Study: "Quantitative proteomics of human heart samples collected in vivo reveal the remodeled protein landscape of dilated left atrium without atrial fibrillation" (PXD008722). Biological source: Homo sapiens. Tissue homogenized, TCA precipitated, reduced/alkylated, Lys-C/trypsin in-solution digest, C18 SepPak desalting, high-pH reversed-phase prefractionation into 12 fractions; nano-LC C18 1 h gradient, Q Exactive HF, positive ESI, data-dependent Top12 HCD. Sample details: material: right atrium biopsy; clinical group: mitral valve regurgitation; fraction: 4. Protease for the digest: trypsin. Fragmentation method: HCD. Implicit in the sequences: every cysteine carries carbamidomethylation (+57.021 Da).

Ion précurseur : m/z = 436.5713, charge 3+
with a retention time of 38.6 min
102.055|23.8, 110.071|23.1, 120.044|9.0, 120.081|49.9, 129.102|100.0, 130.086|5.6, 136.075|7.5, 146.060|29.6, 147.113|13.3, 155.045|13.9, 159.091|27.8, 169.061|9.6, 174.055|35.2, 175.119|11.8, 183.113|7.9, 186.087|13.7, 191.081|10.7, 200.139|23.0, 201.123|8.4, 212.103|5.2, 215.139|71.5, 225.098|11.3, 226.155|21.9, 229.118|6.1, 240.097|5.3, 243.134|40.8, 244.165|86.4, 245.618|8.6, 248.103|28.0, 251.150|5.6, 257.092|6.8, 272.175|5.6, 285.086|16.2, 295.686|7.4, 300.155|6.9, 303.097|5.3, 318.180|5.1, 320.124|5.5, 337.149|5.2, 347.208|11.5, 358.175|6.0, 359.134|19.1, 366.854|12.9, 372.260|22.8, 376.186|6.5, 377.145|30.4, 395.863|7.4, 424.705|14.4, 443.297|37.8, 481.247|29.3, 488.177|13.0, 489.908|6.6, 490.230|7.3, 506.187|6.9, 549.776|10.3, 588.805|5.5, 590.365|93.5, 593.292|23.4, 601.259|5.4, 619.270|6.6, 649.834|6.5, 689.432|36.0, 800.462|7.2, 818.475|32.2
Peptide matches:
1. LEGW[Trp->Kynurenin]EVFAKPK	90%
Calculated mass: 1306.6921 Da; Error: -0.1 ppm; Intensity explained: 70%; Bonds covered: 9 of 10; Protein match: NADH dehydrogenase [ubiquinone] 1 alpha subcomplex subunit 11 (NDUFA11, Q86Y39); Location: 130-140; Residues the ladder does not order: L1-E2
Peak annotations: 102.055: imm(E), 120.081: imm(F), 129.102: y1-H2O, 130.086: y1-NH3, 147.113: y1, 159.091: imm(W), 200.139: internal-AK, 201.123: internal-EV-CO, 215.139: a2, 226.155: y2-H2O, 229.118: internal-EV, 243.134: b2, 244.165: y2, 248.103: internal-GW[Trp->Kynurenin], 295.686: y5++, 300.155: b3, 318.180: internal-VFA, 320.124: internal-W[Trp->Kynurenin]E, 347.208: internal-FAK, 358.175: internal-EVF-H2O, 359.134: internal-EGW[Trp->Kynurenin]-H2O, 372.260: y3, 376.186: internal-EVF, 377.145: internal-EGW[Trp->Kynurenin], 443.297: y4, 490.230: b4, 506.187: internal-EGW[Trp->Kynurenin]E, 588.805: y10-H2O++, 590.365: y5, 601.259: b5-H2O, 619.270: b5, 689.432: y6, 800.462: y7-H2O, 818.475: y7